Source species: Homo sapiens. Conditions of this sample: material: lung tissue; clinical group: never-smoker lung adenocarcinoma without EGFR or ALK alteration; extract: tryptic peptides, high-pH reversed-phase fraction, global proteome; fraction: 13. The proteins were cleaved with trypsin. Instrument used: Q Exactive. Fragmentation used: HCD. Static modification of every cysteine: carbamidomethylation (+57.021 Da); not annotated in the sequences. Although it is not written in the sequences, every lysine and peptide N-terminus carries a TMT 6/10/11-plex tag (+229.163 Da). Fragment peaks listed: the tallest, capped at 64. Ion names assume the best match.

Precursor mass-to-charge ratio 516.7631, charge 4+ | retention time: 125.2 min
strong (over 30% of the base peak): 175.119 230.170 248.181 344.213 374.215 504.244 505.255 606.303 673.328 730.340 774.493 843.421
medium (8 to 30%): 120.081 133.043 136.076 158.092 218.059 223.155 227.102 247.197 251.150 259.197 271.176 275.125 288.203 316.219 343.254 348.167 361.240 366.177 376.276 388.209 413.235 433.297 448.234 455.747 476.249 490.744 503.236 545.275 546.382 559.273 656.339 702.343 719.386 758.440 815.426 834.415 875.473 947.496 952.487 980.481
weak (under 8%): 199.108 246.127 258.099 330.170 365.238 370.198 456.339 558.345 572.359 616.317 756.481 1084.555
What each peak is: y1 (175.119), y2 (288.203), y3 (448.234), y4 (505.255), y5 (606.303), y6 (719.386), y7 (834.415), y8 (947.496), y9 (1084.555), b1 (344.213), b2 (504.244), b4 (730.340), b5 (843.421), b6 (980.481), b6²⁺ (490.744), b7²⁺ (559.273), b9²⁺ (673.328), y1-NH3 (158.092), y2-NH3 (271.176), a1 (316.219), a2 (476.249), a4 (702.343), a5 (815.426), a6 (952.487), internal PE-CO (199.108), internal GC (218.059), internal LH-CO (223.155), internal PE (227.102), internal LH (251.150), internal HH (275.125), internal HLD (366.177), internal LHH (388.209), internal HHLD (503.236), imm C(cam) (133.043), whole tag (230.170)
Best match: NCPELHHLDLTGCLR [0.99]
Calculated monoisotopic mass: 2063.0244 Da; Mass error: -0.5 ppm; Explained intensity: 66%; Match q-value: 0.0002; Protein: F-box/LRR-repeat protein 15 (FBXL15, Q9H469); Position in protein: 217-231; Taxon: Homo sapiens